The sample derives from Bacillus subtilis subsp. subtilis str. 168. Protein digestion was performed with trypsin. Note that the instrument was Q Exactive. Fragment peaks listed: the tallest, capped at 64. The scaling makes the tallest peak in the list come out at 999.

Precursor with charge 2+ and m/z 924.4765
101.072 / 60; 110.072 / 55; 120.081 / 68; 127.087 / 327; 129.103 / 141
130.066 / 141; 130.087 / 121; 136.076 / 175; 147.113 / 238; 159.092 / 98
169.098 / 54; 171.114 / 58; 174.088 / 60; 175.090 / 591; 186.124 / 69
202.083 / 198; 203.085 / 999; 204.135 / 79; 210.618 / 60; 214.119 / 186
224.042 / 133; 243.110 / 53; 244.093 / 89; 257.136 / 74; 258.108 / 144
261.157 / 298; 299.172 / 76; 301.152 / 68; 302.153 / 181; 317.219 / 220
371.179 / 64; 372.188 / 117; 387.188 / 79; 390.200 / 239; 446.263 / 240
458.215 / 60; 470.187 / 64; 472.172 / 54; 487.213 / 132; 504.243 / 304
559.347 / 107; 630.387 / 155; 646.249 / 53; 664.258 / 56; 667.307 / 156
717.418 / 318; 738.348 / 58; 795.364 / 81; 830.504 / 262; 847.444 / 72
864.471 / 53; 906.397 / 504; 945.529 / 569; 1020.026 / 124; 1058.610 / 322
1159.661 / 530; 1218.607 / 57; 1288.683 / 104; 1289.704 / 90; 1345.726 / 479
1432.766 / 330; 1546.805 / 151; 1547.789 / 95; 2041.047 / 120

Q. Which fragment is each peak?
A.
147.113 → y1
317.219 → y3
446.263 → y4
559.347 → y5
630.387 → y6
717.418 → y7
830.504 → y8
945.529 → y9
1058.610 → y10
1159.661 → y11
1345.726 → y13
1432.766 → y14
1546.805 → y15
203.085 → b2
302.153 → b3
129.103 → y1-18
130.087 → y1-17
175.090 → a2
171.114 → int(GI)
174.088 → int(NS-28)
186.124 → int(VN-28)
202.083 → int(NS)
214.119 → int(VN)
301.152 → int(VNS)
387.188 → int(DLSA)

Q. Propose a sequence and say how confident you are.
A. AMVNSGETIDLSAIEGIK 0.98

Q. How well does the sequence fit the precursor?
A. Calc. m/z 924.4746, error +2.1 ppm.